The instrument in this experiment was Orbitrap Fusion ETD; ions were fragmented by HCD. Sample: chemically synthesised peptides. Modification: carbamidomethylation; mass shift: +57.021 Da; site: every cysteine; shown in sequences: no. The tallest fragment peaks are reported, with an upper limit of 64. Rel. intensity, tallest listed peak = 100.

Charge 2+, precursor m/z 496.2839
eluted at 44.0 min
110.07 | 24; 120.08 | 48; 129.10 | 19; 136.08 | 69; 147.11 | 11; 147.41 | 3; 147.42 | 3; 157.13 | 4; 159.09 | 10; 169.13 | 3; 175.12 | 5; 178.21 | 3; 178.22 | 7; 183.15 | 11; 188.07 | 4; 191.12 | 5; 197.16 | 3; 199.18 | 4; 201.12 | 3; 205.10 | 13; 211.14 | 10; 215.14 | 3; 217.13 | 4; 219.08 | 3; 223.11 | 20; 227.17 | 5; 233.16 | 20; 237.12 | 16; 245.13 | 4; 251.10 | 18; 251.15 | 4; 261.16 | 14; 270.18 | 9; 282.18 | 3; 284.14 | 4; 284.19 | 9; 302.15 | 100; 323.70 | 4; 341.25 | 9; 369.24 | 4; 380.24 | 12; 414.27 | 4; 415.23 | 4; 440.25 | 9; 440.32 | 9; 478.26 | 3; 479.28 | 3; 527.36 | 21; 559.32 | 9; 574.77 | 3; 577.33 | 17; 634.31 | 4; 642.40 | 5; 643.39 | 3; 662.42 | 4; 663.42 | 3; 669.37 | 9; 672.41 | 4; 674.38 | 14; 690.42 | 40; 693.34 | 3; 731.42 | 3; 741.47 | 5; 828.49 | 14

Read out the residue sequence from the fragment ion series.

With m/z 496.2839 and charge 2+, the precursor has a neutral mass of 990.553 Da.

The y ladder begins at 19.018 (water plus a proton) and is read from the C-terminus:
y1 205.10: +186.08 = W
y2 302.15: +97.05 = P
y3 415.23: +113.08 = L/I
y5 642.40: +227.17 = a gap consistent with K + V
y6 741.47: +99.07 = V
y7 828.49: +87.02 = S
Whole peptide (MH+) minus the last y ion: 163.07 = Y

The b series goes from the N-terminus, and its starting value is a proton (1.007):
b2 251.10: +250.09 = a gap consistent with S + Y
b4 478.26: +227.16 = a gap consistent with K + V
b5 577.33: +99.07 = V
b6 690.42: +113.09 = L/I
Step from the last b ion to MH+ less water: 283.13 = a gap consistent with P + W

Between the cleavages of b 478.26 and y 642.40, by the precursor mass: 128.09 = K

The match is YSVKVLPW (calculated mass 990.554 Da). The masses do not tell L from I, so that choice is not read from the ladders.

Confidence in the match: 0.99
Peak labels: 136.08 -> Y immonium, 159.09 -> W immonium, 183.15 -> internal LP-CO, 205.10 -> y1, 211.14 -> internal LP, 223.11 -> a2, 251.10 -> b2, 284.14 -> y2-H2O, 302.15 -> y2, 341.25 -> internal KVL, 414.27 -> internal SVKV, 415.23 -> y3, 440.32 -> internal VKVL, 478.26 -> b4, 559.32 -> b5-H2O, 577.33 -> b5, 642.40 -> y5, 662.42 -> a6, 672.41 -> b6-H2O, 690.42 -> b6, 741.47 -> y6, 828.49 -> y7